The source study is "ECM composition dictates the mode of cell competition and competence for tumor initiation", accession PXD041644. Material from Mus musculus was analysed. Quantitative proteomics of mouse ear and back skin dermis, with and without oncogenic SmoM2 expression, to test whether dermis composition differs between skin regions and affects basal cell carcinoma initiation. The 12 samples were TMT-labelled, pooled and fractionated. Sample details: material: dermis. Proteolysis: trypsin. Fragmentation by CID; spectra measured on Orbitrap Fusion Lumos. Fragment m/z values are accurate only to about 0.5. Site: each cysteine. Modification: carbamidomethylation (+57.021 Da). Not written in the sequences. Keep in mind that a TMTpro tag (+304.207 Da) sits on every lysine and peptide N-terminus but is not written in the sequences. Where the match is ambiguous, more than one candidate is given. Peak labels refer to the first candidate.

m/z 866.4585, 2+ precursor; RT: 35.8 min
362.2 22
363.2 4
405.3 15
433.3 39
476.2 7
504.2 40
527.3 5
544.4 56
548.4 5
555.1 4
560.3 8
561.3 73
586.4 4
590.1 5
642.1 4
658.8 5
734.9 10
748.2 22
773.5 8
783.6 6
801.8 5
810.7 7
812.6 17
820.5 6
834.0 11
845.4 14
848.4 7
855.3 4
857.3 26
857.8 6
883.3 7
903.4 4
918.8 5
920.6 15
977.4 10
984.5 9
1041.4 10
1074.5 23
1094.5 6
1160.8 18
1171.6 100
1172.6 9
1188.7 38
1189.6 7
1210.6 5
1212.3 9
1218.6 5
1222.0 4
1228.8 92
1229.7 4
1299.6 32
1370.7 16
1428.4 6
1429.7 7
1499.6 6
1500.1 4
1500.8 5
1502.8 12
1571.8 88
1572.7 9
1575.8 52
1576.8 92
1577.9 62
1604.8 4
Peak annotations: y6 at 544.4, y8 +GF at 748.2, y10 +AT at 920.6, y11 +G at 977.4, y12 +P at 1074.5, y13 +P at 1171.6, y13++ at 586.4, y14 +G at 1228.8, y15 +A at 1299.6, y16 +A at 1370.7, b1 +G at 362.2, b2 +A at 433.3, b3 +A at 504.2, b4 +G at 561.3, b7 +PPG at 812.6, b8 +A at 883.3, b9 +T at 984.5, b10 +G at 1041.4, b11 +F at 1188.7, b14 +P(+15.99)GA at 1429.7, y6-NH3 at 527.3, y10-NH3 at 903.4, y14-H2O at 1210.6, a2 at 405.3, a3 at 476.2, prec-H2O++ at 857.3, b1 isotope at 363.2, y13 isotope at 1172.6, b11 isotope at 1189.6, y14 isotope at 1229.7
Proposed peptide: GAAGPPGATGFP(+15.99)GAAGR, fair
Neutral mass: 1730.902 Da